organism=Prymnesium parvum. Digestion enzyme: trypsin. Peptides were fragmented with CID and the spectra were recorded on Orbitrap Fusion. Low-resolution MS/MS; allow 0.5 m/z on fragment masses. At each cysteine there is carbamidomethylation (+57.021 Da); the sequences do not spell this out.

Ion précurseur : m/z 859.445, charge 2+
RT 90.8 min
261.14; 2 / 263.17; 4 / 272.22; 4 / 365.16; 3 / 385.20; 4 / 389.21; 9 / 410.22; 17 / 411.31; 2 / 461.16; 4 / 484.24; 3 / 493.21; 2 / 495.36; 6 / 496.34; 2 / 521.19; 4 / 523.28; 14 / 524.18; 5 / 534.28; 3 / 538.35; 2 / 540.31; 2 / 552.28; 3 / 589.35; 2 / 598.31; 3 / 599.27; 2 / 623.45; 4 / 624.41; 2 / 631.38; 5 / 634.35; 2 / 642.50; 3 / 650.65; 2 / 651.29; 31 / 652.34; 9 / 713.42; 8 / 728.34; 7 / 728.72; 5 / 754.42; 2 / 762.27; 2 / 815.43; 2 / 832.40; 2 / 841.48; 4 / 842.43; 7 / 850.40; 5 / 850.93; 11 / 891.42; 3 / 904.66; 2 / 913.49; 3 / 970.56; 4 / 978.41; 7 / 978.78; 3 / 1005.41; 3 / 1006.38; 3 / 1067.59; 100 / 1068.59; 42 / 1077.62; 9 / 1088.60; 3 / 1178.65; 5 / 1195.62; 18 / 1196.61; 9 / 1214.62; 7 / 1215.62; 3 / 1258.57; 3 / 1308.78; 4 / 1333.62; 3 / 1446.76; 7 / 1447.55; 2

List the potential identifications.
- YVFIQPGAEGGDVLPR, confident

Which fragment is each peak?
{"1067.59": "y_11+", "1068.59": "y_11+ isotope", "651.29": "b_5+", "1195.62": "y_12+", "410.22": "b_3+", "523.28": "b_4+", "1196.61": "y_12+ isotope", "652.34": "b_5+ isotope", "713.42": "y_7+", "1446.76": "b_14+", "728.34": "y_14++", "842.43": "y_8+", "495.36": "a_4+", "1178.65": "y_12-NH3+", "524.18": "b_4+ isotope", "623.45": "a_5+", "385.20": "y_3+", "1308.78": "y_13+", "970.56": "y_10+", "263.17": "b_2+", "272.22": "y_2+", "1333.62": "b_13+", "1005.41": "b_9+", "598.31": "y_12++", "1006.38": "b_9+ isotope", "534.28": "y_11++", "484.24": "y_4+", "913.49": "y_9+", "634.35": "b_5-NH3+", "411.31": "b_3+ isotope"}